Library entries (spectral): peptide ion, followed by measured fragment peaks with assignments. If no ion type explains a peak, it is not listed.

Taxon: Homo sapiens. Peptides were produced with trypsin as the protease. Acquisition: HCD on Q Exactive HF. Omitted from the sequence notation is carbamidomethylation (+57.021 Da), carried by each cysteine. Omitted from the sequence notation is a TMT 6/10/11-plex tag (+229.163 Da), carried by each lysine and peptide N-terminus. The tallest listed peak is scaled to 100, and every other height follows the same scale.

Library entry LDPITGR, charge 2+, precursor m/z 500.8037
112.09 5 imm(R-17)
158.09 16 y1-17
159.08 4 int. TG
175.12 20 y1
183.15 14 int. PI-28
211.14 9 int. PI
215.11 7 y2-17
230.17 43 intact tag
232.14 3 y2
312.19 7 int. PIT
315.26 10 a1
316.16 13 y3-17
333.19 3 y3
343.25 12 b1
458.28 65 b2
525.31 4 y5-18
526.30 7 y5-17
543.32 100 y5
555.33 15 b3
640.42 6 a4
668.42 8 b4
Conf.: confident, 99%

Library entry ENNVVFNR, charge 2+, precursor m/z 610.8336
112.09 11 imm(R-17)
120.08 51 imm(F)
158.09 15 y1-17
175.12 57 y1
229.09 14 int. NN
230.17 88 intact tag
272.14 23 y2-17
328.16 16 int. NNV
331.22 15 a1
359.21 18 b1
419.20 9 y3-17
436.23 8 y3
473.26 19 b2
535.30 11 y4
559.30 16 a3
587.30 100 b3
602.32 8 precursor-17(2+)
658.37 35 a4
686.37 73 b4
785.44 36 b5
845.43 7 y7-17
862.45 22 y7
Conf.: confident, 99%

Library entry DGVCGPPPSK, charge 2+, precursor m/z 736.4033
155.08 9 int. GP
218.06 7 int. CG
230.17 100 intact tag
315.11 12 int. CGP
345.20 32 b1
376.28 34 y1
402.22 53 b2
473.29 52 a3
501.29 45 b3
560.36 39 y3
633.32 27 a4
657.41 92 y4
661.32 40 b4
690.34 9 a5
718.34 69 b5
727.40 7 precursor-18(2+)
754.47 50 y5
811.49 28 y6
815.39 20 b6
971.52 19 y7
1127.61 10 y9
Conf.: confident, 99%

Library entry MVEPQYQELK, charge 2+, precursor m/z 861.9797
136.08 7 imm(Y)
226.12 17 int. PQ
230.17 100 intact tag
292.13 4 int. QY
333.22 26 a1
361.21 57 b1
376.28 29 y1
389.18 5 int. PQY
432.28 12 a2
460.28 33 b2
489.36 20 y2
517.24 4 int. PQYQ
561.33 14 a3
589.32 38 b3
618.40 10 y3
646.28 3 int. PQYQE
729.43 3 y4-17
746.46 7 y4
786.44 5 a5
814.43 11 b5
909.52 11 y5
949.50 3 a6
977.50 5 b6
1105.56 3 b7
1134.64 15 y7
Conf.: confident, 99%